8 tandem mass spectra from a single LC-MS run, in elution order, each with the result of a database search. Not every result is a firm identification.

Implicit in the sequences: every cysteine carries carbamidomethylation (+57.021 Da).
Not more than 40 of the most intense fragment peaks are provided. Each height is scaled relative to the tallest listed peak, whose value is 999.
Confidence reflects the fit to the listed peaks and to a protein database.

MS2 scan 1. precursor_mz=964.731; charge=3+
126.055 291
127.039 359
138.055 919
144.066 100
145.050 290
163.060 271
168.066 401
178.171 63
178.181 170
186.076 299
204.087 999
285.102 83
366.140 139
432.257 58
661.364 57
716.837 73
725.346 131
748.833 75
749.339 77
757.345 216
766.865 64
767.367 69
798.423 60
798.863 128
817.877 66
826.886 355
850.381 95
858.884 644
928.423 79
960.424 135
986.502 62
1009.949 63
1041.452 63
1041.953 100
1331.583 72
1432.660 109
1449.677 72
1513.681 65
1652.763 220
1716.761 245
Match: HM[+15.9949]NETSHTQGSLR with an N-glycan of about 1378 Da, composition not settled, good, 90%
Annotation: 138.055 (ox HexNAc fragment), 144.066 (ox HexNAc fragment), 168.066 (ox HexNAc-2H2O), 186.076 (ox HexNAc-H2O), 204.087 (ox HexNAc), 285.102 (b2), 366.140 (ox HexHexNAc), 432.257 (y4), 661.364 (y6), 757.345 (Y0^2), 798.423 (y7), 858.884 (Y1^2), 960.424 (Y2^2), 986.502 (y9), 1041.452 (Y3^2), 1041.953 (Y3^2 M+1), 1513.681 (Y0), 1716.761 (Y1)

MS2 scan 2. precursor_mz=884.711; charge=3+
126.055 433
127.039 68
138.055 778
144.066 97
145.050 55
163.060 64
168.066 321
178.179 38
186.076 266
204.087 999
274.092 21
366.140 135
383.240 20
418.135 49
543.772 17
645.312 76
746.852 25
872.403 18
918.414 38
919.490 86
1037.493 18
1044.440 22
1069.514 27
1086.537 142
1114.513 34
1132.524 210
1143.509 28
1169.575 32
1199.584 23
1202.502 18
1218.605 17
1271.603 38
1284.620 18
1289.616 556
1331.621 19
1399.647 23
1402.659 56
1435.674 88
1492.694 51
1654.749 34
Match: TLNCSGAHVK plus an N-glycan near 1566 Da; its composition is open, good, 90%
Annotation: 138.055 (ox HexNAc fragment), 144.066 (ox HexNAc fragment), 168.066 (ox HexNAc-2H2O), 186.076 (ox HexNAc-H2O), 204.087 (ox HexNAc), 366.140 (ox HexHexNAc), 383.240 (y3), 543.772 (Y0^2), 645.312 (Y1^2), 746.852 (Y2^2), 872.403 (y8), 1086.537 (Y0), 1289.616 (Y1), 1435.674 (Y1+Fuc), 1492.694 (Y2), 1654.749 (Y3)

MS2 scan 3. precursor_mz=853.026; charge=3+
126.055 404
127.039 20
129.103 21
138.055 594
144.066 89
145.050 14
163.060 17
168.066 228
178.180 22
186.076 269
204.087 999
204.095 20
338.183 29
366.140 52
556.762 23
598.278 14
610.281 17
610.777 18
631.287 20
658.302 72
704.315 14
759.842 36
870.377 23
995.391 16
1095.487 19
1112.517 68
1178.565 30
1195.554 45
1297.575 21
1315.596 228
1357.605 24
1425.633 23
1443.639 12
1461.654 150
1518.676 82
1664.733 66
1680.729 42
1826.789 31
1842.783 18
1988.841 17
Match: KN[+1444.5339]ASNMEYR, good, 90%
Explained intensity: 79%; Bond coverage: 2 of 8; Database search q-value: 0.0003; Order not shown by the fragments: K1-N2, A3-E7, Y8-R9
Annotation: 138.055 (ox HexNAc fragment), 144.066 (ox HexNAc fragment), 168.066 (ox HexNAc-2H2O), 186.076 (ox HexNAc-H2O), 204.087 (ox HexNAc), 338.183 (y2), 366.140 (ox HexHexNAc), 556.762 (Y0^2), 658.302 (Y1^2), 759.842 (Y2^2), 870.377 (y7), 1112.517 (Y0), 1315.596 (Y1), 1461.654 (Y1+Fuc), 1518.676 (Y2), 1664.733 (Y2+Fuc), 1680.729 (Y3), 1842.783 (Y4)

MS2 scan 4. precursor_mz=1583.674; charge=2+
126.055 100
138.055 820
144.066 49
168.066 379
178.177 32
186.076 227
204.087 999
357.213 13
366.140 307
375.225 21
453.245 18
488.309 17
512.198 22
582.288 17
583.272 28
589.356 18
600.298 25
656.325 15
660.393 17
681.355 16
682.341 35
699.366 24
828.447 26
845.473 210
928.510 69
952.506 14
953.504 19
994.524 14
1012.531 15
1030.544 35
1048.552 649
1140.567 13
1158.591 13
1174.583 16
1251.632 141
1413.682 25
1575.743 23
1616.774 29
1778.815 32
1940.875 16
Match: ANATIEVK plus an N-glycan near 2321 Da; its composition is open, good, 90%
Annotation: 138.055 (ox HexNAc fragment), 144.066 (ox HexNAc fragment), 168.066 (ox HexNAc-2H2O), 186.076 (ox HexNAc-H2O), 204.087 (ox HexNAc), 357.213 (y3-18), 366.140 (ox HexHexNAc), 375.225 (y3), 453.245 (b5-18), 488.309 (y4), 512.198 (ox HexHexNAcFuc), 582.288 (b6-18), 583.272 (b6-17), 589.356 (y5), 600.298 (b6), 660.393 (y6), 681.355 (b7-18), 682.341 (b7-17), 699.366 (b7), 845.473 (Y0), 1048.552 (Y1), 1251.632 (Y2), 1413.682 (Y3), 1575.743 (Y4)

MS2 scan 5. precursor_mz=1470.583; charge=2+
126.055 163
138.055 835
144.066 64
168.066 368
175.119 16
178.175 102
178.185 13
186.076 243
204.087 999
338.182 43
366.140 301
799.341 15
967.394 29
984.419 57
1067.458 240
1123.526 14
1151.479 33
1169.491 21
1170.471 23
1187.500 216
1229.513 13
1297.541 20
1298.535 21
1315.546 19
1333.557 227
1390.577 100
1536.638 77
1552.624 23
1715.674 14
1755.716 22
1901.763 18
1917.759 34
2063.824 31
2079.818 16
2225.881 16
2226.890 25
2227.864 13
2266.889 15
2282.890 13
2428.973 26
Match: NASNMEYR plus an N-glycan near 1956 Da; its composition is open, good, 90%
Annotation: 138.055 (ox HexNAc fragment), 144.066 (ox HexNAc fragment), 168.066 (ox HexNAc-2H2O), 175.119 (y1), 186.076 (ox HexNAc-H2O), 204.087 (ox HexNAc), 338.182 (y2), 366.140 (ox HexHexNAc), 799.341 (y6), 984.419 (Y0), 1187.500 (Y1), 1333.557 (Y1+Fuc), 1390.577 (Y2), 1536.638 (Y2+Fuc), 1552.624 (Y3)

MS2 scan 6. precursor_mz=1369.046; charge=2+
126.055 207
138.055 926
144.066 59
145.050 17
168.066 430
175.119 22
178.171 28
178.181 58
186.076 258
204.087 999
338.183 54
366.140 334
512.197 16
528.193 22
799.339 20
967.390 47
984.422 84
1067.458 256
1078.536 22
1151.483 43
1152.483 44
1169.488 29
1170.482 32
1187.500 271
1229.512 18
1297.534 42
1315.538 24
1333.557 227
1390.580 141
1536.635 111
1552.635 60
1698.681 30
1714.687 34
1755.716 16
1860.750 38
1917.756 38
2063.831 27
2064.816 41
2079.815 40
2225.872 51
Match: NASNMEYR carrying about 1753 Da of N-glycan of unsettled composition, good, 90%
Annotation: 138.055 (ox HexNAc fragment), 144.066 (ox HexNAc fragment), 168.066 (ox HexNAc-2H2O), 175.119 (y1), 186.076 (ox HexNAc-H2O), 204.087 (ox HexNAc), 338.183 (y2), 366.140 (ox HexHexNAc), 512.197 (ox HexHexNAcFuc), 528.193 (ox Hex2HexNAc), 799.339 (y6), 984.422 (Y0), 1187.500 (Y1), 1333.557 (Y1+Fuc), 1390.580 (Y2), 1536.635 (Y2+Fuc), 1552.635 (Y3), 1714.687 (Y4)

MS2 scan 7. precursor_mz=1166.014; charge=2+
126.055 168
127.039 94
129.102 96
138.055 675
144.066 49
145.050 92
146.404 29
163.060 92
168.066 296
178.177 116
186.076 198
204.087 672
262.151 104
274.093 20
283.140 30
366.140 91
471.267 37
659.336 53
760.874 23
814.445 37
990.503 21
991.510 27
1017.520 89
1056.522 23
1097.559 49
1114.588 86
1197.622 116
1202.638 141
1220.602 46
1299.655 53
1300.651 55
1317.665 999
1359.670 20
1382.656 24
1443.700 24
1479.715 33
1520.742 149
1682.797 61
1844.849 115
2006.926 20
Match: DGKPLLN[+1216.4229]DSR, good, 90%
Explained intensity: 71%; Bond coverage: 2 of 9; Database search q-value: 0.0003; Order not shown by the fragments: D1-K3, P4-D8, S9-R10
Annotation: 138.055 (ox HexNAc fragment), 144.066 (ox HexNAc fragment), 168.066 (ox HexNAc-2H2O), 186.076 (ox HexNAc-H2O), 204.087 (ox HexNAc), 262.151 (y2), 283.140 (b3-18), 366.140 (ox HexHexNAc), 659.336 (Y1^2), 760.874 (Y2^2), 814.445 (y7), 1114.588 (Y0), 1317.665 (Y1), 1520.742 (Y2), 1682.797 (Y3), 1844.849 (Y4), 2006.926 (Y5)

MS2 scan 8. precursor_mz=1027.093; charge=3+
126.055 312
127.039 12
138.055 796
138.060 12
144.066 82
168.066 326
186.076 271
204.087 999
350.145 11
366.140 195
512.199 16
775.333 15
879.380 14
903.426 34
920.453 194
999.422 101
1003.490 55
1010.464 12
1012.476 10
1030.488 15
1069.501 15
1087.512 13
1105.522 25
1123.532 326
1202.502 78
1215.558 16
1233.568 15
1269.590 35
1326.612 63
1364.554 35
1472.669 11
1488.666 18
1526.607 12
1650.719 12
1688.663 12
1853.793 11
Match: no confident match

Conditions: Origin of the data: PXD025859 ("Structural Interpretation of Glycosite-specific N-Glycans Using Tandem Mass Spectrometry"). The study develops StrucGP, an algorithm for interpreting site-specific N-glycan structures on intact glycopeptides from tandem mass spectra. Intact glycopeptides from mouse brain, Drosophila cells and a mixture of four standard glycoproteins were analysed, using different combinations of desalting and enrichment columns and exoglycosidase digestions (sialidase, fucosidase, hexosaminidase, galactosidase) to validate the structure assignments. Proteolysis was carried out with trypsin. Run on Orbitrap Fusion Lumos, fragmented with HCD.